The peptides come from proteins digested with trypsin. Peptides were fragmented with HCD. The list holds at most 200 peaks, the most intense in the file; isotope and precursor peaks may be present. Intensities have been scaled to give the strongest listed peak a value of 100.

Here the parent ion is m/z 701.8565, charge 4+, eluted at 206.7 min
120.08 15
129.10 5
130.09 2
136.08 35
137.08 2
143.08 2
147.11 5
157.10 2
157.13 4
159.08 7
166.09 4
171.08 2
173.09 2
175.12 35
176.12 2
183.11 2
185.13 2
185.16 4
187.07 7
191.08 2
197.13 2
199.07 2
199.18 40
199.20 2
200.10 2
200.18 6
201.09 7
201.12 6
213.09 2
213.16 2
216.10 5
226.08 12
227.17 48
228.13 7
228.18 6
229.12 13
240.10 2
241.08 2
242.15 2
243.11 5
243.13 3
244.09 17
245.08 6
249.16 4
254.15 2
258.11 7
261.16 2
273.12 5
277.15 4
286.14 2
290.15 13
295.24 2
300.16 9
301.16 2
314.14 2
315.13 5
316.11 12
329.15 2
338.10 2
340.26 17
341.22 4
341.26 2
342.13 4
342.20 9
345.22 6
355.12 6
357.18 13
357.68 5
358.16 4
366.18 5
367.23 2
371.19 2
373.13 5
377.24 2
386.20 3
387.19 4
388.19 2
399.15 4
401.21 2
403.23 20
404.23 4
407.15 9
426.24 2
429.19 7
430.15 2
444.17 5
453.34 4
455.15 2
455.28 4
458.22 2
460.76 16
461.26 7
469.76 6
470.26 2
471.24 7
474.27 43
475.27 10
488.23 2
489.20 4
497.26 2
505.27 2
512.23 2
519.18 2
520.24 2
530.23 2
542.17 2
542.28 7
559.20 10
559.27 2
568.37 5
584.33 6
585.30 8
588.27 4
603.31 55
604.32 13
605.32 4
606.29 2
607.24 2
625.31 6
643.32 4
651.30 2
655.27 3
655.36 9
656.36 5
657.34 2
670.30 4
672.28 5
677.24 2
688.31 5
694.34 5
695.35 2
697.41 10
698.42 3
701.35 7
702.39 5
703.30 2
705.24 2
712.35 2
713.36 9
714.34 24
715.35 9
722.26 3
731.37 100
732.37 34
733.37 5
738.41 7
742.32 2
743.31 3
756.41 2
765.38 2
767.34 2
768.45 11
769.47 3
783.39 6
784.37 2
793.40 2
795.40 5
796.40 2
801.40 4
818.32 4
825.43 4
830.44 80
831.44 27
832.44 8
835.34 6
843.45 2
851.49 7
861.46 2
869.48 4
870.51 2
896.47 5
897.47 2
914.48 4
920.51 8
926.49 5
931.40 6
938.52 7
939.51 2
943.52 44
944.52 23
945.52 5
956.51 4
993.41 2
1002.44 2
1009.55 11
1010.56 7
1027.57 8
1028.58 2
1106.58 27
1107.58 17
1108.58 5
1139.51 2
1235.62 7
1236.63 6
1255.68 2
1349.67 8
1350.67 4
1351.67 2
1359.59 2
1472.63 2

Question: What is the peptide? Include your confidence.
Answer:
  ILLLDEATSALDAENEYLVQEALDR (near certain, 99%)

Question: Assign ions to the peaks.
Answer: 136.08 is Y immonium, 137.08 is Y immonium isotope, 157.13 is int. AL-CO, 159.08 is int. SA, 173.09 is int. AT, 175.12 is y1+, 176.12 is y1+ isotope, 185.13 is int. AL, 185.16 is int. LV-CO, 187.07 is int. DA, 199.18 is a2+, 200.18 is a2+ isotope, 201.09 is int. EA, 201.12 is int. LD-CO, 213.16 is int. LV, 216.10 is int. EN-CO, 226.08 is int. EN-H2O, 227.17 is b2+, 228.13 is int. VQ, 228.18 is b2+ isotope, 229.12 is int. LD, 240.10 is int. QE-H2O, 244.09 is int. EN, 245.08 is int. DE, 249.16 is int. YL-CO, 258.11 is int. QE, 273.12 is y2-NH3+, 277.15 is int. YL, 290.15 is y2+, 300.16 is int. ALD, 301.16 is int. ALD isotope, 315.13 is int. AEN, 316.11 is int. DEA, 329.15 is int. QEA, 340.26 is b3+, 341.22 is int. LVQ, 341.26 is b3+ isotope, 342.20 is int. LLD, 355.12 is int. ENE-H2O, 357.18 is y6-H2O++, 357.68 is y6-H2O++ isotope, 366.18 is y6++, 371.19 is int. ALDA, 373.13 is int. ENE, 386.20 is y3-NH3+, 387.19 is int. SALD, 388.19 is int. SALD isotope, 403.23 is y3+, 404.23 is y3+ isotope, 407.15 is int. NEY, 429.19 is int. LDEA, 444.17 is int. AENE, 453.34 is b4+, 455.28 is int. LLLD, 470.26 is int. LVQE, 471.24 is int. LLDE, 474.27 is y4+, 475.27 is y4+ isotope, 520.24 is int. NEYL, 568.37 is b5+, 585.30 is y5-H2O+, 603.31 is y5+, 604.32 is y5+ isotope, 605.32 is y5+ 2nd isotope, 697.41 is b6+, 698.42 is b6+ isotope, 713.36 is y6-H2O+, 714.34 is y6-NH3+, 715.35 is y6-NH3+ isotope, 731.37 is y6+, 732.37 is y6+ isotope, 733.37 is y6+ 2nd isotope, 768.45 is b7+, 830.44 is y7+, 831.44 is y7+ isotope, 832.44 is y7+ 2nd isotope, 851.49 is b8-H2O+, 926.49 is y8-NH3+, 938.52 is b9-H2O+, 943.52 is y8+, 944.52 is y8+ isotope, 1009.55 is b10-H2O+, 1010.56 is b10-H2O+ isotope, 1027.57 is b10+, 1028.58 is b10+ isotope, 1106.58 is y9+, 1107.58 is y9+ isotope, 1108.58 is y9+ 2nd isotope, 1235.62 is y10+, 1236.63 is y10+ isotope, 1255.68 is b12+, 1349.67 is y11+, 1350.67 is y11+ isotope, 1351.67 is y11+ 2nd isotope

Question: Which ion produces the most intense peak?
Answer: The ion y6+ accounts for m/z 731.37: the last 6 residues (QEALDR), charge 1+.

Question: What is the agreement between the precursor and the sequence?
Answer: m/z (calc) = 701.8605; error = -5.6 ppm.

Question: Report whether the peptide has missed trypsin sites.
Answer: Zero missed sites.